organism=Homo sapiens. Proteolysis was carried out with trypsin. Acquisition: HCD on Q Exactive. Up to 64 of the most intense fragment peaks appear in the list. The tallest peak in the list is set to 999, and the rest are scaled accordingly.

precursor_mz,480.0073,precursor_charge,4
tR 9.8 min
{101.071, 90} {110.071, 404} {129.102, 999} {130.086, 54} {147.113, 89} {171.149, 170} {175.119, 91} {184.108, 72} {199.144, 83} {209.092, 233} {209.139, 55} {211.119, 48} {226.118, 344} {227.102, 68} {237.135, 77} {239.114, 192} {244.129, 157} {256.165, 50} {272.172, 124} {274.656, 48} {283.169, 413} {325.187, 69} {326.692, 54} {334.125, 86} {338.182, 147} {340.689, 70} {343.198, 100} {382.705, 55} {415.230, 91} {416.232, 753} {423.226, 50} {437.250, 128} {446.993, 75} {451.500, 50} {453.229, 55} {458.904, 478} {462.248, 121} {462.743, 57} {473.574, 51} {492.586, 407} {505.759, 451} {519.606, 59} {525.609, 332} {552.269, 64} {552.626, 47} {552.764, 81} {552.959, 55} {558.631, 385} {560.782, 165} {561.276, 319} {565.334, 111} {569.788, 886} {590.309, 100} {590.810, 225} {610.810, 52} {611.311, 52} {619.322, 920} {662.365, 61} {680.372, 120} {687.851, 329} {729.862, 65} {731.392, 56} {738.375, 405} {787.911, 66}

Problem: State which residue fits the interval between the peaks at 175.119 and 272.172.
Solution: Here the gap is 97.053, a match for proline (P) with its residue mass of 97.053.

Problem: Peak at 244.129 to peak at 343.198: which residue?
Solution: Gap of 99.069 observed, consistent with residue mass 99.068 for valine (V).

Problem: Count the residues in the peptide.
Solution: Residue count: 17.

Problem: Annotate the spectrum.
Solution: 175.12 = y1 +R, 272.17 = y2 +P, 565.33 = y4 +HR, 283.17 = y4^2, 462.25 = y8^2, 505.76 = y9^2 +S, 569.79 = y10^2 +Q, 619.32 = y11^2 +V, 687.85 = y12^2 +H, 458.90 = y12^3, 738.38 = y13^2 +T, 492.59 = y13^3, 787.91 = y14^2 +V, 525.61 = y14^3, 558.63 = y15^3 +V, 244.13 = b2 +DK, 343.20 = b3 +V, 680.37 = b6 +VTH, 340.69 = b6^2, 274.66 = y4-NH3^2, 560.78 = y10-H2O^2, 561.28 = y10-NH3^2, 610.81 = y11-NH3^2, 729.86 = y13-NH3^2, 226.12 = b2-H2O, 227.10 = b2-NH3, 325.19 = b3-H2O, 662.37 = b6-H2O, 171.15 = internal VV-CO, 199.14 = internal VV, 209.14 = internal HV-CO, 211.12 = internal TH-CO, 237.14 = internal HV, 239.11 = internal TH, 338.18 = internal VTH, 437.25 = internal VVTH, 101.07 = Q immonium, 110.07 = H immonium, 611.31 = y11-NH3^2 13C

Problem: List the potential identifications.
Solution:
1) DKVVTHVQSGTAEHRPR [confident]

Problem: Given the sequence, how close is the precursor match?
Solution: Theoretical m/z = 480.0067, thus error = +1.3 ppm.

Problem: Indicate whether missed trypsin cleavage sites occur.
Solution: 1 altogether: after K2.